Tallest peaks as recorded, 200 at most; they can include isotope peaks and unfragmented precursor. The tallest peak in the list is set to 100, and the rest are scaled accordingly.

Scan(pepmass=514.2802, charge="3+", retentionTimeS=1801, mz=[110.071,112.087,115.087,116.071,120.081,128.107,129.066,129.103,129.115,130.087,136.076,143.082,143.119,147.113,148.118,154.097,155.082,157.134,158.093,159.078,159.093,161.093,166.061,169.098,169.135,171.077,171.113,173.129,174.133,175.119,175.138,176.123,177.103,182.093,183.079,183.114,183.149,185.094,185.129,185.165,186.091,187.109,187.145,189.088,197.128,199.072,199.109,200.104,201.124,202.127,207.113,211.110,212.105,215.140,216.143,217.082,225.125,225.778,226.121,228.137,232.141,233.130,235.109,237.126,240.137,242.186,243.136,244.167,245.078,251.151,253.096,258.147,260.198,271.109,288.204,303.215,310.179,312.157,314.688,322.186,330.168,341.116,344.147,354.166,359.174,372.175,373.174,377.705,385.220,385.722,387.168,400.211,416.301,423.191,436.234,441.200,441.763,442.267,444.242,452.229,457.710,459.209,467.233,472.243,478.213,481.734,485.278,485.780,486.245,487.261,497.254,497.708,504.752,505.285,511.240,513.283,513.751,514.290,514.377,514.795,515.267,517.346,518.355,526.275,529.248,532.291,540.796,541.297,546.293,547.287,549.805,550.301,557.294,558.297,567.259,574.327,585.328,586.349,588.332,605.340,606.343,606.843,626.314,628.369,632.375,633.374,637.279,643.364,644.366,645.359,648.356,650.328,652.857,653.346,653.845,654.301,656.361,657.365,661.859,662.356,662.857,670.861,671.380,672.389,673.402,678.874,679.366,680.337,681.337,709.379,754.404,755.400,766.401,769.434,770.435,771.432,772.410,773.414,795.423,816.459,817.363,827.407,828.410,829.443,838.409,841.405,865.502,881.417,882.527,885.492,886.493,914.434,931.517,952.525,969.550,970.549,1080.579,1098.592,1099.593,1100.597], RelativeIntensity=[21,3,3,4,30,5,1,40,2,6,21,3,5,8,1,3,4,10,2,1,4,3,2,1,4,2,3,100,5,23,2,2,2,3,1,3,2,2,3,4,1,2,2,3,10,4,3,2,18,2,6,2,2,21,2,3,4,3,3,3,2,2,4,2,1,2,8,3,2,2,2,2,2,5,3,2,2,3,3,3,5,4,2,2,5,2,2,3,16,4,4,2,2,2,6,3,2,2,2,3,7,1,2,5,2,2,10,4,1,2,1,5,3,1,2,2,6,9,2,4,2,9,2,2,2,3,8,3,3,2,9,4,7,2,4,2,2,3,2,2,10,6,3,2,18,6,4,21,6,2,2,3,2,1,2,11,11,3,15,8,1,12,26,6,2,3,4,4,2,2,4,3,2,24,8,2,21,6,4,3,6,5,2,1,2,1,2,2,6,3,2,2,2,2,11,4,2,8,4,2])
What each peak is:
175.119,y1 +R
303.215,y2 +K
416.301,y3 +L
517.346,y4 +T
632.375,y5 +D
769.434,y6 +H
385.220,y6++
441.763,y7++ +L
969.550,y8 +S
485.278,y8++
1098.592,y9 +E
549.805,y9++
606.343,y10++ +L
670.861,y11++ +E
201.124,b2 +SI
330.168,b3 +E
772.410,b7
158.093,y1-NH3
952.525,y8-NH3
1080.579,y9-H2O
540.796,y9-H2O++
661.859,y11-H2O++
183.114,b2-H2O
312.157,b3-H2O
754.404,b7-H2O
173.129,a2
187.145,internal-TL-CO
189.088,internal-ES-CO
197.128,internal-TL-H2O
199.072,internal-ES-H2O
215.140,internal-TL
217.082,internal-ES
225.125,internal-IE-H2O
242.186,internal-LK
243.136,internal-IE
251.151,internal-LH
253.096,internal-HD
354.166,internal-ELE-H2O
372.175,internal-ELE
459.209,internal-ELES
110.071,imm(H)
112.087,imm(R-NH3)
129.115,imm(R)
174.133,a2 isotope
176.123,y1 isotope
202.127,b2 isotope
216.143,internal-TL isotope
385.722,y6++ isotope
442.267,y7++ isotope
485.780,y8++ isotope
541.297,y9-H2O++ isotope
606.843,y10++ isotope
633.374,y5 isotope
662.356,y11-H2O++ isotope
662.857,y11-H2O++ 2nd isotope
770.435,y6 isotope
771.432,y6 2nd isotope
773.414,b7 isotope
970.549,y8 isotope
1099.593,y9 isotope
1100.597,y9 2nd isotope
Candidate peptides: {"SIELESLHDTLKR": 0.99}
Modified residues: none
Elemental formula: C66H113N19O23
Theoretical neutral mass: 1539.8257 Da
Precursor mass error: -4.5 ppm
Share of listed intensity explained: 48%
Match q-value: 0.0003
Precursor neutral mass: 1539.819 Da
Stretches of unproven order: S1-I2

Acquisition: Digestion: trypsin. Fragmentation: HCD.